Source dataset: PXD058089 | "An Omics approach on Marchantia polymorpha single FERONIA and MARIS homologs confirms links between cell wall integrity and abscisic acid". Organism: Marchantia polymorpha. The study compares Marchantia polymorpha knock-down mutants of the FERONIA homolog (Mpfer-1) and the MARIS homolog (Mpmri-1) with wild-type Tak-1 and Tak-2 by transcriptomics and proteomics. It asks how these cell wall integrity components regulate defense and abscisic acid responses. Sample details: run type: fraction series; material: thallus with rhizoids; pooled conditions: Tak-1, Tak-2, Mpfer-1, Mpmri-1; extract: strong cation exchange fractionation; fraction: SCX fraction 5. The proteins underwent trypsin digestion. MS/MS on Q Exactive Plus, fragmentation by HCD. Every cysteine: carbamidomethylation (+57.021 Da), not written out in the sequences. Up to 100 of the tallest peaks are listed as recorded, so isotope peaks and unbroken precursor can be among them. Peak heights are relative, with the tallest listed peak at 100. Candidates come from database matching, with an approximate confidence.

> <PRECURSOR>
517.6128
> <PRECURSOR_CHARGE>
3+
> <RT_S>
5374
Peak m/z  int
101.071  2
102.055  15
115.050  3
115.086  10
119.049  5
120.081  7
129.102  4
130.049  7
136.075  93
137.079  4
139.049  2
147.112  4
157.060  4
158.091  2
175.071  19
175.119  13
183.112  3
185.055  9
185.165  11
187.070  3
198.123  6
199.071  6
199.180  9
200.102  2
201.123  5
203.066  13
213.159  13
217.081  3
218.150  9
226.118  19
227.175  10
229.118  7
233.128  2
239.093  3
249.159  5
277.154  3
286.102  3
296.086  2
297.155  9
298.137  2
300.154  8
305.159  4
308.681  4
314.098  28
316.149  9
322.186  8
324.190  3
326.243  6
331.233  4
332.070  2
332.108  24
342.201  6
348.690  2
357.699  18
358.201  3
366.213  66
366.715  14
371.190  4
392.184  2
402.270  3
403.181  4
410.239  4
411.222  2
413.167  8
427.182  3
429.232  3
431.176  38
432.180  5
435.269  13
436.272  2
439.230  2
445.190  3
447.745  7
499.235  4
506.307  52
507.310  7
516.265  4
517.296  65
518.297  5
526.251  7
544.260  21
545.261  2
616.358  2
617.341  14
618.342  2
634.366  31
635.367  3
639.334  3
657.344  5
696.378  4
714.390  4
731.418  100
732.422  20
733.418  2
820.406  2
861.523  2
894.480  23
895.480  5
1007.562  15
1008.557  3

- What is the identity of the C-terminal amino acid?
  Arginine, i.e. R.

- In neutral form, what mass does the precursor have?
  By the relation M = (m/z − 1.00728) × 3, M is 1549.817 Da.

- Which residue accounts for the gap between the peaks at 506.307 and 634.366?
  The observed gap, 128.059, agrees with the residue mass of glutamine (Q), 128.059.

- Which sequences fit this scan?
  DSEVILYPQAIFR, almost certain, 99%

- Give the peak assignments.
  101.071 -> Imm-Q; 102.055 -> Imm-E; 120.081 -> Imm-F; 136.075 -> Imm-Y; 137.079 -> Imm-Y isotope; 158.091 -> y1-NH3; 175.071 -> a2; 175.119 -> y1; 185.055 -> b2-H2O; 185.165 -> VI-CO internal; 198.123 -> PQ-CO internal; 199.071 -> SE-H2O internal; 199.180 -> IL-CO internal; 200.102 -> QA internal; 201.123 -> EV-CO internal; 203.066 -> b2; 213.159 -> VI internal; 217.081 -> SE internal; 226.118 -> PQ internal; 227.175 -> IL internal; 229.118 -> EV internal; 249.159 -> LY-CO internal; 277.154 -> LY internal; 297.155 -> PQA internal; 298.137 -> SEV-H2O internal; 305.159 -> y2-NH3; 314.098 -> b3-H2O; 316.149 -> SEV internal; 322.186 -> y2; 324.190 -> EVI-H2O internal; 326.243 -> VIL internal; 332.108 -> b3; 342.201 -> EVI internal; 357.699 -> y6-NH3++; 358.201 -> y6-NH3++ isotope; 366.213 -> y6++; 366.715 -> y6++ isotope; 403.181 -> a4; 410.239 -> PQAI internal; 413.167 -> b4-H2O; 429.232 -> SEVI internal; 431.176 -> b4; 432.180 -> b4 isotope; 435.269 -> y3; 436.272 -> y3 isotope; 439.230 -> y7-NH3++; 447.745 -> y7++; 506.307 -> y4; 507.310 -> y4 isotope; 516.265 -> a5; 526.251 -> b5-H2O; 544.260 -> b5; 545.261 -> b5 isotope; 617.341 -> y5-NH3; 618.342 -> y5-NH3 isotope; 634.366 -> y5; 635.367 -> y5 isotope; 639.334 -> b6-H2O; 657.344 -> b6; 714.390 -> y6-NH3; 731.418 -> y6; 732.422 -> y6 isotope; 820.406 -> b7; 894.480 -> y7; 895.480 -> y7 isotope; 1007.562 -> y8; 1008.557 -> y8 isotope

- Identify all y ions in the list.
  y1, y2, y3, y4, y5, y6, y7 and y8.